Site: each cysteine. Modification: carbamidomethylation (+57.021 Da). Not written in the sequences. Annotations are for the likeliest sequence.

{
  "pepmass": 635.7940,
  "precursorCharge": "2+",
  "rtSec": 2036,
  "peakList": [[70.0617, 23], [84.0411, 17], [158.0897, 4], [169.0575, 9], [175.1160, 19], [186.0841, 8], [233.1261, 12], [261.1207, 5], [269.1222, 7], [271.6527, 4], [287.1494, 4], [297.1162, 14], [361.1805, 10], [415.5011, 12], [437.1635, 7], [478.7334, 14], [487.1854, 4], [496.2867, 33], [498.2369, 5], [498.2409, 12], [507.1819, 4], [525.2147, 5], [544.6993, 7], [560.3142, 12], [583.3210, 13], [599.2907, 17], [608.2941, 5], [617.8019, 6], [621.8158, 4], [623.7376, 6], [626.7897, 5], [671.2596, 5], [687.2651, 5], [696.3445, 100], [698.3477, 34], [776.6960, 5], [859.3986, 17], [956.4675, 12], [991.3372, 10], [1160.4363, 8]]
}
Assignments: y1 at 175.1160, y3 at 361.1805, y4 at 498.2409, y5 at 599.2907, y6 at 696.3445, y7 at 859.3986, y8 at 956.4675, y8^2 at 478.7334, y1-NH3 at 158.0897, b2-H2O at 169.0575, b3-H2O at 297.1162, precursor-H2O^2 at 626.7897, internal PY-CO at 233.1261, internal PY at 261.1207
First choice: EGQPYPTHGER, near certain, 99%
Modified residues: none
Chemical formula: C54H79N17O19
Monoisotopic mass: 1269.5738 Da
Share of listed intensity explained: 50%
Measured neutral mass: 1269.573 Da

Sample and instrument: The sample comes from Cuniculiplasma divulgatum. Cells bead-beaten in ammonium bicarbonate with protease inhibitors; RapiGest denaturation, DTT/iodoacetamide, overnight trypsin digestion; glycophosphorylase B standard spiked; nanoACQUITY UPLC with SYNAPT G2-Si label-free quantification. Peptides were produced with trypsin as the protease.